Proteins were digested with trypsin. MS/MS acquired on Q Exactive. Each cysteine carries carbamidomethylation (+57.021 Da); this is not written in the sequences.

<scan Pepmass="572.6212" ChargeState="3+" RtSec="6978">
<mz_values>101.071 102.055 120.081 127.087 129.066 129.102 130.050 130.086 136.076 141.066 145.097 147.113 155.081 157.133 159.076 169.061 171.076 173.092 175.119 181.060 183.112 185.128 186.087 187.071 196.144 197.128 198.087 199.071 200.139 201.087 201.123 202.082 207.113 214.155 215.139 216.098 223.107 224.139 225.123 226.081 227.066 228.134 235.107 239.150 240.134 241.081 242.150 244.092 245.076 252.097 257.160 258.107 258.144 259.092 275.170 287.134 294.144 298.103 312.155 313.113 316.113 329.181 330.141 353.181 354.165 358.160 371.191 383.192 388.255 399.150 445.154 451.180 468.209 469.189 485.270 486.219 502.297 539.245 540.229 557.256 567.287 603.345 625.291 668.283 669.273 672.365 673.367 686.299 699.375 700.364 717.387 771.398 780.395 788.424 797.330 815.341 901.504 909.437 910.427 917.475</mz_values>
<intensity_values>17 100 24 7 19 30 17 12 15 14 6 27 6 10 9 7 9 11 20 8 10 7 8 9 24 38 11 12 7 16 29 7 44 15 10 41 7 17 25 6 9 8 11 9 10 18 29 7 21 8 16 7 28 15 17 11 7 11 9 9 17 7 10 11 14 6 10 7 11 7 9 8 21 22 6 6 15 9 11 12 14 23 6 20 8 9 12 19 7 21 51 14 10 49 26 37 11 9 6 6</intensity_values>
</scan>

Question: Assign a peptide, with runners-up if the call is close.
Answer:
* QLEDAEELANTNLQK: 0.99

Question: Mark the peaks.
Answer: {"101.071": "a1", "102.055": "imm E", "129.102": "y1-H2O", "130.086": "y1-NH3", "147.113": "y1", "157.133": "internal-LA-CO", "159.076": "internal-DA-CO", "173.092": "internal-AE-CO", "185.128": "internal-LA", "186.087": "internal-AN", "187.071": "internal-DA", "198.087": "internal-NT-H2O", "200.139": "internal-NL-CO", "201.087": "internal-AE", "214.155": "a2", "216.098": "internal-NT", "224.139": "b2-H2O", "225.123": "b2-NH3", "227.066": "internal-ED-H2O", "228.134": "internal-NL", "241.081": "internal-EE-H2O", "242.150": "b2", "245.076": "internal-ED", "257.160": "y2-H2O", "258.144": "y2-NH3", "259.092": "internal-EE", "275.170": "y2", "287.134": "internal-ANT", "298.103": "internal-EDA-H2O", "316.113": "internal-EDA", "329.181": "internal-TNL", "330.141": "internal-NTN", "353.181": "b3-H2O", "354.165": "b3-NH3", "358.160": "internal-LED", "371.191": "b3", "388.255": "y3", "445.154": "internal-EDAE", "468.209": "b4-H2O", "469.189": "b4-NH3", "485.270": "y4-NH3", "486.219": "b4", "502.297": "y4", "539.245": "b5-H2O", "540.229": "b5-NH3", "557.256": "b5", "603.345": "y5", "668.283": "b6-H2O", "669.273": "b6-NH3", "686.299": "b6", "699.375": "y6-H2O", "700.364": "y6-NH3", "717.387": "y6", "771.398": "y7-NH3", "788.424": "y7", "797.330": "b7-H2O", "815.341": "b7", "901.504": "y8"}

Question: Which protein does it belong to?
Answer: Bm3307 (bma-unc-54.1, A0A0H5S2M8), residues 1818 to 1832; the same sequence is also encoded elsewhere (other genes: 3).